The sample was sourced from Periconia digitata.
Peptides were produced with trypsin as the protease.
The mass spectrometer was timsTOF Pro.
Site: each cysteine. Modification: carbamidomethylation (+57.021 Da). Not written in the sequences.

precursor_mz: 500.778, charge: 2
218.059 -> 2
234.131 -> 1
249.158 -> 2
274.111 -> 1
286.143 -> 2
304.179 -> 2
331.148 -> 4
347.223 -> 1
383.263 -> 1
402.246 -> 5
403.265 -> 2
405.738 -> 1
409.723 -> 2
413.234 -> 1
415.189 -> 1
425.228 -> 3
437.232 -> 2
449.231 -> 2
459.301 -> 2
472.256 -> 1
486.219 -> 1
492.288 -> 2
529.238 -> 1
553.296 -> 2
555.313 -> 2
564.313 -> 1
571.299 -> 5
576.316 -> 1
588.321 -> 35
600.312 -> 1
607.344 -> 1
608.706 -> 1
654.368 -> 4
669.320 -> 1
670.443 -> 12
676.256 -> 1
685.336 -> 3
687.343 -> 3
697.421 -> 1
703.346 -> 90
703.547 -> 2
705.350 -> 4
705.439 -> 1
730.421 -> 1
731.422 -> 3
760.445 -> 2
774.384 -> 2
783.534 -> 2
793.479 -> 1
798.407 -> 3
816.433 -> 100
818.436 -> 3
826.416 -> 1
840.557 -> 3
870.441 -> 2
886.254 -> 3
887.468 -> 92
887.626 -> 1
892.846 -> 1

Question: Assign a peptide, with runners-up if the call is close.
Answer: LALDWVQR
Reliability: almost certain

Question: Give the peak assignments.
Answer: 402.246 [y3], 413.234 [b4], 529.238 [internal DWVQ], 571.299 [y4-NH3], 588.321 [y4], 685.336 [y5-H2O], 703.346 [y5], 816.433 [y6], 870.441 [y7-NH3], 887.468 [y7]

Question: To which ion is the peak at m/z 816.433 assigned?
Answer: The peak at m/z 816.433 is the ion y6, which here means the last 6 residues (LDWVQR), charge 1+.

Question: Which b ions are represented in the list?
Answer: b4.

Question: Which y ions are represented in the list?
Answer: y3, y4, y5, y6 and y7.

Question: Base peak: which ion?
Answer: The signal at m/z 816.433 corresponds to y6, namely the last 6 residues (LDWVQR), charge 1+.